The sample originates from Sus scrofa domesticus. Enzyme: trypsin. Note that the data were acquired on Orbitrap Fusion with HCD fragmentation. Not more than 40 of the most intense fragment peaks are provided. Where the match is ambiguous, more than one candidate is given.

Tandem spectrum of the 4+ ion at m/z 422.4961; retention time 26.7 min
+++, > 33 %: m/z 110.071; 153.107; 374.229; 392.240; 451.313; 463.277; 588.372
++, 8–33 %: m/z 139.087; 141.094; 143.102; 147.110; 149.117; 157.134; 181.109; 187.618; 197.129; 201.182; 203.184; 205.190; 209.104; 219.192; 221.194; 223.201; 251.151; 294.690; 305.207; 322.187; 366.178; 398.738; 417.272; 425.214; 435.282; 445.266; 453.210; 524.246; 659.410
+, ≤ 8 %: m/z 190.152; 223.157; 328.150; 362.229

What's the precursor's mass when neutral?
First m/z − 1.00728, then × 4: 1685.955 Da.

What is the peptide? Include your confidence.
[iTRAQ8plex]-SALSDLHAHK[iTRAQ8plex]
Est. probability: 99%

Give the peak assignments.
[(110.071, "H immonium"), (294.690, "y(2)²⁺"), (322.187, "internal LHA"), (392.240, "b(1)"), (398.738, "y(4)²⁺"), (435.282, "a(2)"), (445.266, "b(2)-H2O"), (451.313, "y(1)"), (463.277, "b(2)"), (588.372, "y(2)"), (659.410, "y(3)")]

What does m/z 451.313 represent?
The peak at m/z 451.313 comes from y(1), that is, the last residue (K), charge 1+.